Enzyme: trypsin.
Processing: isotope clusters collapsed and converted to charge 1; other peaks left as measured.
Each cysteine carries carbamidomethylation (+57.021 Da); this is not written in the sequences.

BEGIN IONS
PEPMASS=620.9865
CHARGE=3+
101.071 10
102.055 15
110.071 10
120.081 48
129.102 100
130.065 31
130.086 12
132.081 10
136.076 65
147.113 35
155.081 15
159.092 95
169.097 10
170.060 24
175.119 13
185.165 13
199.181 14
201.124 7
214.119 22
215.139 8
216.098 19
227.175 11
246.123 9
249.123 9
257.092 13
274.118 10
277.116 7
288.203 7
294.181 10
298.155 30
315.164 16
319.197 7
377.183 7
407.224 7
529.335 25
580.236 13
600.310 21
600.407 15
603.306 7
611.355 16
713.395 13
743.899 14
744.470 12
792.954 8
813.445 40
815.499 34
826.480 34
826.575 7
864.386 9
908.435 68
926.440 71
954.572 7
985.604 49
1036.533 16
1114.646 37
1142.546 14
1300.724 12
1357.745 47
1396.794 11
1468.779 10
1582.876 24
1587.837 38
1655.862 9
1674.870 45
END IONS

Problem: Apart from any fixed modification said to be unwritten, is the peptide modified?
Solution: Negative.

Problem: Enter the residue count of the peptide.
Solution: It has 17 residues.

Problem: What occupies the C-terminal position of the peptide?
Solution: That is lysine (K).

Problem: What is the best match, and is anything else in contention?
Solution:
- WSTEGWEGLASKPITAK (99%)

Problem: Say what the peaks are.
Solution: [(102.06, "imm E"), (129.10, "y1-18"), (130.09, "y1-17"), (147.11, "y1"), (159.09, "imm W"), (201.12, "y2-17"), (246.12, "a2"), (274.12, "b2"), (319.20, "y3"), (529.34, "y5"), (743.90, "y14^2"), (815.50, "y8"), (985.60, "y10"), (1114.65, "y11"), (1300.72, "y12"), (1357.75, "y13"), (1468.78, "y14-18"), (1587.84, "y15"), (1674.87, "y16")]

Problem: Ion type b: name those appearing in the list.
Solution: b2.

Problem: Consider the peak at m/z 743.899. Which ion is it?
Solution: The ion y14^2 gives the peak at m/z 743.899; it corresponds to the last 14 residues (EGWEGLASKPITAK), charge 2+.

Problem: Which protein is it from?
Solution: Uncharacterized protein LOC107767205 (LOC107767205, A0AC58UU74, Nicotiana tabacum), residues 477 to 493.

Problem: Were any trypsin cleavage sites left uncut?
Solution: No site was missed.